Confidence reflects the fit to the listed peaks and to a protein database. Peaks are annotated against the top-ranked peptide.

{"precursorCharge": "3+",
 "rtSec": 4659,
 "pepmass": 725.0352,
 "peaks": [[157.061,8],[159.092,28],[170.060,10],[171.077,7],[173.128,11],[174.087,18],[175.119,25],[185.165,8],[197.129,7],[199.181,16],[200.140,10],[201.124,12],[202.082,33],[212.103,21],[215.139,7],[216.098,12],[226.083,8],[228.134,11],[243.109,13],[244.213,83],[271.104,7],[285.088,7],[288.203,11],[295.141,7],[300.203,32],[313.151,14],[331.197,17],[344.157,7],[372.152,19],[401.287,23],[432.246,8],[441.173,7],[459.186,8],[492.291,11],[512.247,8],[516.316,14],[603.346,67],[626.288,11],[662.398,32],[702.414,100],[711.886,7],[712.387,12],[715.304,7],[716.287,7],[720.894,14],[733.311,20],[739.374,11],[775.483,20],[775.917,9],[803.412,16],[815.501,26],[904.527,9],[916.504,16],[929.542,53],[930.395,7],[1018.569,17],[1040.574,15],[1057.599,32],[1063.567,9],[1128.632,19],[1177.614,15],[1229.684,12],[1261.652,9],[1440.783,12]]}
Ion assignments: 175.12 (y(1)+ +R), 288.20 (y(2)+ +L), 401.29 (y(3)+ +L), 516.32 (y(4)+ +D), 603.35 (y(5)+ +S), 702.41 (y(6)+ +V), 815.50 (y(7)+ +L), 929.54 (y(8)+ +N), 1057.60 (y(9)+ +Q), 1128.63 (y(10)+ +A), 1229.68 (y(11)+ +T), 1440.78 (y(13)+ +PN), 720.89 (y(13)++), 202.08 (b(2)+ +NS), 733.31 (b(7)+), 1040.57 (y(9)-NH3+), 711.89 (y(13)-H2O++), 712.39 (y(13)-NH3++), 775.92 (y(14)-H2O++), 271.10 (b(3)-H2O+), 372.15 (b(4)-H2O+), 459.19 (b(5)-H2O+), 715.30 (b(7)-H2O+), 716.29 (b(7)-NH3+), 174.09 (a(2)+), 200.14 (internal NL-CO), 212.10 (internal PN), 216.10 (internal SQ), 228.13 (internal NL), 243.11 (internal QN), 295.14 (internal PNT-H2O), 313.15 (internal PNT), 344.16 (internal SQQ), 512.25 (internal PNTAQ), 626.29 (internal PNTAQN)
Suggested sequence: NSSTSQQPNTAQNLVSDLLR (firm)
Backbone bonds with an ion: 13 of 19
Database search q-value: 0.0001
Observed mass: 2172.084 Da

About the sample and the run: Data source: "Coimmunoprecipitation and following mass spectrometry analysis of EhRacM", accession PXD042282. Organism: Entamoeba histolytica HM-1:IMSS. Proteins were digested with trypsin. The measurements were made on Orbitrap Fusion Lumos.